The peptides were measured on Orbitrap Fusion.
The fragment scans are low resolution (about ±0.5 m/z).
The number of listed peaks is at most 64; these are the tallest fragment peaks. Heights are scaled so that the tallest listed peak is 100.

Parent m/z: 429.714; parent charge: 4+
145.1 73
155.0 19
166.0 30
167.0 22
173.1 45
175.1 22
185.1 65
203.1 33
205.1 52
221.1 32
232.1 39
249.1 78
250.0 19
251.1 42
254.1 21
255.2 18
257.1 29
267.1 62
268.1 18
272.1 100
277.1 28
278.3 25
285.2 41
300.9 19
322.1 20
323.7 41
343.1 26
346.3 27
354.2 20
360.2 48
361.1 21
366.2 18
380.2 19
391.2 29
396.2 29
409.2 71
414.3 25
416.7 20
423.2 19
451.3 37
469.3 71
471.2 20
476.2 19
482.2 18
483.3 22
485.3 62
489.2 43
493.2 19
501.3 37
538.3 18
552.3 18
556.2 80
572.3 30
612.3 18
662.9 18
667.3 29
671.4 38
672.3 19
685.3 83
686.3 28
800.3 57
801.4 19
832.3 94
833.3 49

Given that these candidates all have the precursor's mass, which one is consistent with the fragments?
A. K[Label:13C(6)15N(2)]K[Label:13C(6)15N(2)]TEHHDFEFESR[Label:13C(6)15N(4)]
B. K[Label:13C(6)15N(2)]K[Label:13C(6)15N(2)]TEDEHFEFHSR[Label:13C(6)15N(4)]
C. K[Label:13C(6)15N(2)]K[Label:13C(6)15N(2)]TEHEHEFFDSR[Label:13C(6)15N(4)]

Choice B, K[Label:13C(6)15N(2)]K[Label:13C(6)15N(2)]TEDEHFEFHSR[Label:13C(6)15N(4)]. Matched b and y ion counts: 5 for A, 15 for B and 8 for C.

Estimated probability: 0.99
Fragment assignments: y1 = 185.1; y2 = 272.1; y3 = 409.2; y3^2 = 205.1; y4 = 556.2; y5 = 685.3; y5^2 = 343.1; y6 = 832.3; y6^2 = 416.7; y2-H2O = 254.1; y4-H2O = 538.3; y5-H2O = 667.3; a3 = 346.3; y11^3 or b11^3 = 482.2; y7^2 or b4-H2O = 485.3; y5+i = 686.3; y6+i = 833.3